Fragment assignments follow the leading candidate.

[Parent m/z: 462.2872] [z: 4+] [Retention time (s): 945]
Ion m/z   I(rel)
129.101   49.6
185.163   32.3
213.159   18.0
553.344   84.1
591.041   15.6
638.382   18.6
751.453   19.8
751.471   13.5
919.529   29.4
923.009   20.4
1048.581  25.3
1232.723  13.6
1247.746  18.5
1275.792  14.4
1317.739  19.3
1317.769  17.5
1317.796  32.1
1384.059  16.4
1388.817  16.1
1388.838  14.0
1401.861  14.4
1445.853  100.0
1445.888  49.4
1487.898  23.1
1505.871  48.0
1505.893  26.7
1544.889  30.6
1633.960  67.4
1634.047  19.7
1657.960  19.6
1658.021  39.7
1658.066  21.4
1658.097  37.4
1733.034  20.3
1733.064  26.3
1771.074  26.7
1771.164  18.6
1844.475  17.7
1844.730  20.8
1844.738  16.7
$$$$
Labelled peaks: y7 751.453 | y14 1505.871 | y15 1633.960 | y16 1733.034 | b2 213.159 | b11 1232.723 | b12 1388.838 | b13 1487.898 | b15 1658.021 | b15+++ 553.344 | b16 1771.074 | b16+++ 591.041 | a2 185.163
Peptide matches:
1) IVKPRLGTVMHRVIGLG, 0.99
Modifications: none
Intensity explained: 37%
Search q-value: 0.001
Protein match: Transmembrane protein 87B (TMEM87B, Q96K49)
Protein positions: 311-327
Protein's organism: Homo sapiens
Neutral mass: 1845.120 Da

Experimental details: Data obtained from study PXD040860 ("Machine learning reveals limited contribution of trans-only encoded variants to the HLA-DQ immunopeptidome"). Species: Homo sapiens. Sample conditions: run type: fraction series; strain: IHW09060; material: HLA-homozygous B lymphoblastoid cells; medium: RPMI with 15% fetal bovine serum and sodium pyruvate; extract: HLA-DQ-bound peptides (SPVL3 antibody affinity eluate); fraction: RP-HPLC fraction 22. The workflow contained no protease digestion step. Acquisition was done on TripleTOF 5600.